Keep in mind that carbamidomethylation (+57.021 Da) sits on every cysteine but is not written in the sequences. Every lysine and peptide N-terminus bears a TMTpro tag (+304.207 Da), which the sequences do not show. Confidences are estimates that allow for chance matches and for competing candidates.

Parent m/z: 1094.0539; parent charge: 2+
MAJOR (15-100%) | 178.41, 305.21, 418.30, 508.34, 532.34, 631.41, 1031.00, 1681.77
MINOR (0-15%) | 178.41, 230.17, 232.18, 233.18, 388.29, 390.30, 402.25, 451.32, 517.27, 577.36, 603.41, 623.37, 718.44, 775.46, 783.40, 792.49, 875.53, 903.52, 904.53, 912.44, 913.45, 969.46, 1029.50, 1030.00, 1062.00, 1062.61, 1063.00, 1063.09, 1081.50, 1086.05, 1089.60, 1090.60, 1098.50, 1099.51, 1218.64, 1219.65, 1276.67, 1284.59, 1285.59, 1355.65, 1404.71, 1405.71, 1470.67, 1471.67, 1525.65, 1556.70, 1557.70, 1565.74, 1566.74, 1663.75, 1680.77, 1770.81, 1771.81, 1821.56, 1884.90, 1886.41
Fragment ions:
451.32 → y1 +K
508.34 → y2 +G
623.37 → y3 +N(deam)
783.40 → y4 +C
912.44 → y5 +E
969.46 → y6 +G
1098.50 → y7 +E
1284.59 → y8 +W
1556.70 → y11 +SGQ
418.30 → b1 +I
532.34 → b2 +N
631.41 → b3 +V
718.44 → b4 +S
775.46 → b5 +G
903.52 → b6 +Q
1089.60 → b7 +W
1218.64 → b8 +E
1404.71 → b10 +GE
390.30 → a1
603.41 → a3
875.53 → a6
305.21 → cleaved tag
904.53 → b6 M+1
913.45 → y5 M+1
Possible peptides: {"INVSGQWEGECN(deam)GK": 0.99}
Modified residues: deamidation on N12; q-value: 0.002; Protein: Adapter molecule crk (CRK, P46108); Protein positions: 269-282; Order not shown by the fragments: none

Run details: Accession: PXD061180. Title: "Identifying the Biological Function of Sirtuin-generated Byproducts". The sample originates from Homo sapiens. Proteins were cut into peptides with trypsin. Instrument: Orbitrap Fusion Lumos; fragmentation: HCD.